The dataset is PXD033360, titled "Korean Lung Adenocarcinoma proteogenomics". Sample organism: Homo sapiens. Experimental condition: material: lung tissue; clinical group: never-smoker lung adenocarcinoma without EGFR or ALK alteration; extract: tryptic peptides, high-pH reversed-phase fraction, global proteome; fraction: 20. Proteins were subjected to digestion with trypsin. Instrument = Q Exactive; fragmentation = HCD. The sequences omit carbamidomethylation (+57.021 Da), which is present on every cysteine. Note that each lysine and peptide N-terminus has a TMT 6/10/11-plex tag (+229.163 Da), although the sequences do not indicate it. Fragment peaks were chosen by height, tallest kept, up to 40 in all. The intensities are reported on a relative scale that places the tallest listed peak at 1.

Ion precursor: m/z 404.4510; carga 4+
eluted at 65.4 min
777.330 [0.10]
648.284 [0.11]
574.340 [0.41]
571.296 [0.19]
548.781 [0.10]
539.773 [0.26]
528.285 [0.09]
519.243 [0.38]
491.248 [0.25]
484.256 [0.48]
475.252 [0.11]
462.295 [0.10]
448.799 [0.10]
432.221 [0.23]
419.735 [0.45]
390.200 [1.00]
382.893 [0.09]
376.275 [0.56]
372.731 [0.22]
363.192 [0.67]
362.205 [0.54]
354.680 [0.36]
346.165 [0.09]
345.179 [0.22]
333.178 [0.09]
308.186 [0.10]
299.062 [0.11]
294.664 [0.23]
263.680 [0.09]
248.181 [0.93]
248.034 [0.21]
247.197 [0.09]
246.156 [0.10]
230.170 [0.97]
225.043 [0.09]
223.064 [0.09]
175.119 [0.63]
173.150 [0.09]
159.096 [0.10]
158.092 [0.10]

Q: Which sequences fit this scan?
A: CEEELHRQER [confident, 99%]

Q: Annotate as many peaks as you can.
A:
ion	m/z
y1-NH3	158.092
y1	175.119
tag ion	230.170
y4++	294.664
y5-NH3++	354.680
a1	362.205
y5++	363.192
b1	390.200
y6++	419.735
y3	432.221
y7-H2O++	475.252
y7++	484.256
a2	491.248
b2	519.243
y8-H2O++	539.773
y8++	548.781
y4-NH3	571.296
b3	648.284
b4	777.330

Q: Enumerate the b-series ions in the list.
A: b1, b2, b3 and b4.

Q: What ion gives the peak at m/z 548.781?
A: The annotation at m/z 548.781 is y8++, which stands for the last 8 residues (EELHRQER), charge 2+.